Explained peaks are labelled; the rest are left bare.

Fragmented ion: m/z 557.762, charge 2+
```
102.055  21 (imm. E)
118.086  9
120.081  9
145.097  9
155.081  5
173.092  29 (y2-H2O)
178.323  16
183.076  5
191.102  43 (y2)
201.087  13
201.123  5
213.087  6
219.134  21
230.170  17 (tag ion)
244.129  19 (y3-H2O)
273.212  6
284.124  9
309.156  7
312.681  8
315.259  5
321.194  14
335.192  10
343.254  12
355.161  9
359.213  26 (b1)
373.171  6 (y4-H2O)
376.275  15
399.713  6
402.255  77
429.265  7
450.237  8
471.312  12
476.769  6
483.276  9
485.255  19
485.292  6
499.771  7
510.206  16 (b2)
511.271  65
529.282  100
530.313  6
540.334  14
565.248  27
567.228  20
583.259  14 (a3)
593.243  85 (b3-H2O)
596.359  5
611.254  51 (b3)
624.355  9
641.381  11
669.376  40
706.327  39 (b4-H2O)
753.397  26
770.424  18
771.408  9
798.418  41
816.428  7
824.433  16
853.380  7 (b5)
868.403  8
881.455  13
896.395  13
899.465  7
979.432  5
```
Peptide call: (+229.16)-EC(+47.98)TIEATA
P(correct): 0.90
Molecular formula: C41[13C]4H76N9[15N]O20S
Bond coverage: 5 of 7
From protein: CCHC-type zinc finger nucleic acid binding protein (Cnbp, P53996)
Location: 171-178
Taxon: Mus musculus
Precursor neutral mass: 1113.509 Da
Order not shown by the fragments: I4-E5, T7-A8

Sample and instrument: Organism of origin: Mus musculus. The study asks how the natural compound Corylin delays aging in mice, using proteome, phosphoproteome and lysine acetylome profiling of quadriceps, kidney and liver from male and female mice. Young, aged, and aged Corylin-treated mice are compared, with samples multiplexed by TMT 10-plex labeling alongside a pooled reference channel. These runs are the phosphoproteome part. The sample: strain: C57BL/6J; material: quadriceps muscle; extract: TiO2 phosphopeptide enrichment (acetyl-lysine flow-through); sex: male; mixed groups: young, aged, aged + Corylin, pooled reference. Protein digestion was performed with trypsin. MS used: Orbitrap Fusion Lumos.